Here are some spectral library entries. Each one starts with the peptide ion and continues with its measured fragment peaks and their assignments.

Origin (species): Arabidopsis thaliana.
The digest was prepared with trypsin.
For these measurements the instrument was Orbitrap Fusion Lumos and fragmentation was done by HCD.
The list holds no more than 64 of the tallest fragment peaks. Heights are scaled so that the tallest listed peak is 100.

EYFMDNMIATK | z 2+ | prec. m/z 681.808
120.080,100.0 [imm F]
127.087,6.3
129.102,27.1 [y1-H2O]
136.075,39.8 [imm Y]
147.112,22.6 [y1]
159.112,34.3
169.097,8.1
175.118,16.7
178.350,24.6
184.107,8.1
186.087,7.2
187.107,26.1
187.144,36.3
199.180,28.5
201.123,10.6
203.117,10.0
215.138,17.5
217.080,9.4
227.175,11.5
228.134,7.8
230.077,8.1
232.112,7.0
234.144,8.8
247.107,31.3
248.160,17.6 [y2]
251.121,15.2
265.118,77.2 [a2]
275.102,10.1 [b2-H2O]
293.112,22.8 [b2]
315.166,58.0
319.197,34.3 [y3]
361.117,16.0 [int. MDN]
362.203,7.2
422.169,15.9 [b3-H2O]
429.246,7.6
432.280,14.3 [y4]
458.746,11.4
492.156,6.3 [int. MDNM]
548.278,9.6
563.324,6.2 [y5]
603.347,6.8
604.350,9.2
638.350,8.8
649.328,9.4
677.366,14.3 [y6]
792.391,36.8 [y7]
819.434,6.9
833.469,11.1
848.469,8.3
849.470,11.7
861.490,11.7
862.489,14.6
887.474,8.4
892.432,24.9
916.487,66.1
923.431,42.7 [y8]
962.538,7.0
1047.527,23.6
1048.543,16.5
1070.499,22.6 [y9]
1134.579,15.0
1135.581,40.0
1136.567,15.0
1147.626,13.2
Posterior probability: 99%